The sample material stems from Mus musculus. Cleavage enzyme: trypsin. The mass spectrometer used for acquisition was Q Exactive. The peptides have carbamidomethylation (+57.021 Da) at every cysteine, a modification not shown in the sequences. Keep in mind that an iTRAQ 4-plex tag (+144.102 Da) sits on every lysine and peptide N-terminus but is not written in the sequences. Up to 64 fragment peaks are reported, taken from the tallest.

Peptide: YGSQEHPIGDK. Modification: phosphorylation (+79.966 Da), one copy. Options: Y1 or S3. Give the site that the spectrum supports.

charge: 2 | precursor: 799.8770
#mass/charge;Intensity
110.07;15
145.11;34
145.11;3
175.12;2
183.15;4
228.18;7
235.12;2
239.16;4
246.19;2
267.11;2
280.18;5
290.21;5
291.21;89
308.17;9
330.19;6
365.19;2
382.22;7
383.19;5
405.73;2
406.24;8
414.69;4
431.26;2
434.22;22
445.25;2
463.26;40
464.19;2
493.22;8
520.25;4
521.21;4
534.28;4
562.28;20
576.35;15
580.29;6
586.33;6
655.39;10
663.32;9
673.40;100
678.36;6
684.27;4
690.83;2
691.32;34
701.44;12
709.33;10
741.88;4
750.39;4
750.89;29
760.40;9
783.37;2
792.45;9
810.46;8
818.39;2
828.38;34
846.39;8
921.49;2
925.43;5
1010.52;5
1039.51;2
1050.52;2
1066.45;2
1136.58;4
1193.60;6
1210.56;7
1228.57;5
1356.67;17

Checked against b1 at 308.17 and b2 at 365.19: S3 fits, no fit for Y1. S3 is the site: YGS[Phospho]QEHPIGDK.

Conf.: very strong, 99%
Identified fragments: 291.21: y1 | 406.24: y2 | 463.26: y3 | 576.35: y4 | 673.40: y5 | 810.46: y6 | 405.73: y6++ | 534.28: y8++ | 308.17: b1 | 365.19: b2 | 445.25: y3-H2O | 655.39: y5-H2O | 792.45: y6-H2O | 921.49: y7-H2O | 1136.58: y9-H3PO4 | 1193.60: y10-H3PO4 | 434.22: b3-H3PO4 | 562.28: b4-H3PO4 | 691.32: b5-H3PO4 | 828.38: b6-H3PO4 | 414.69: b6-H3PO4++ | 925.43: b7-H3PO4 | 1210.56: b10-H3PO4 | 280.18: a1 | 750.89: precursor-H3PO4++ | 235.12: internal-HP | 267.11: internal-EH | 383.19: internal-PIGD | 110.07: Imm-H | 145.11: tag ion